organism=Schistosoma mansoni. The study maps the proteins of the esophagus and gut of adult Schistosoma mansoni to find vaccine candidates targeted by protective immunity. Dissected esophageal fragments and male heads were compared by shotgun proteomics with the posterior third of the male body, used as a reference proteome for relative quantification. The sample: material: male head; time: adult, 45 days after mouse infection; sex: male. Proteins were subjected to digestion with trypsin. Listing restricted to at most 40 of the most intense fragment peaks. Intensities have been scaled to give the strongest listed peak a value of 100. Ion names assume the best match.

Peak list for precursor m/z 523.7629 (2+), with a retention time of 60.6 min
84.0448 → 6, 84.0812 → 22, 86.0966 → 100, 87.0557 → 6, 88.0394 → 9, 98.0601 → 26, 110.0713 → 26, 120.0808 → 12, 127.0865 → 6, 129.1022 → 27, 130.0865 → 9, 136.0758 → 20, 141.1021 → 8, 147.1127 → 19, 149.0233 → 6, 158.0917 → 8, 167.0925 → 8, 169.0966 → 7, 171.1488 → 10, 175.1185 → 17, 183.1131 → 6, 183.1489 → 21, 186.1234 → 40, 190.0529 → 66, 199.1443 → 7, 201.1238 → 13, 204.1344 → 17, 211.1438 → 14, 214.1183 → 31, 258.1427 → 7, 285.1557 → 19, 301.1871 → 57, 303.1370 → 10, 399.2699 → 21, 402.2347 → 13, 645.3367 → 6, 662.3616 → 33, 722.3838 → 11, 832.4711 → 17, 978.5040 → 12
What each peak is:
147.1127,y1
204.1344,y2
301.1871,y3
402.2347,y4
190.0529,b1
303.1370,b2
129.1022,y1-H2O
130.0865,y1-NH3
186.1234,y2-H2O
258.1427,internal GVT
84.0812,Imm-K-NH3
86.0966,Imm-L/I
88.0394,Imm-D
Proposed sequence: [Acetyl]-M[Oxidation]LADGVTPGK, 99%
Modifications: acetylation on the N-terminus and oxidation on M1
Molecular formula: C44H75N11O16S
Monoisotopic mass: 1045.5114 Da
Mass error: -0.1 ppm
Bonds covered: 6 of 9
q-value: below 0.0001
From protein: Reticulon-like protein (A0A3Q0KD50)
Protein positions: 1-10
Taxon: Schistosoma mansoni
Neutral mass: 1045.511 Da
Order taken from the database: A3-V6